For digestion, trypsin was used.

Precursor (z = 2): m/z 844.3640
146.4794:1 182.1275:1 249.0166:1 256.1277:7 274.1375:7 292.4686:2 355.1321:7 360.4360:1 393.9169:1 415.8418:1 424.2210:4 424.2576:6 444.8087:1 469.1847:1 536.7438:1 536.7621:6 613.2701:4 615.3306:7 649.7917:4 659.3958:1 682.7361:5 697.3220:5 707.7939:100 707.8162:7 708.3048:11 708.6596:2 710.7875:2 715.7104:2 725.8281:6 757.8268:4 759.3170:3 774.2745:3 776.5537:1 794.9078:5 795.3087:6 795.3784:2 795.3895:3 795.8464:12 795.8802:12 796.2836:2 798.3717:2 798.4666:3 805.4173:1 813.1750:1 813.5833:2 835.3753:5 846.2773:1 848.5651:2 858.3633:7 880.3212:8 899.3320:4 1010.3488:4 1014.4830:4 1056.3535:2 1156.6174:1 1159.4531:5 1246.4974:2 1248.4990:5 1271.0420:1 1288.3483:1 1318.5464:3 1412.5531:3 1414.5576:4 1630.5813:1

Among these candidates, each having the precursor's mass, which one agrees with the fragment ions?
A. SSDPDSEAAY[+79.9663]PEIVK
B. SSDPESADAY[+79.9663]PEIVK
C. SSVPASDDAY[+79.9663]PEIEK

SSVPASDDAY[+79.9663]PEIEK, choice C.

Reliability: 0.99
Interpreted peaks: 256.1277: b3-18, 274.1375: b3, 424.2210: b5-18, 615.3306: y5, 707.7939: y12^2, 759.3170: b8, 795.3784: precursor-98^2, 858.3633: y6, 1159.4531: y9, 1246.4974: y10, 1412.5531: b13, 1414.5576: y12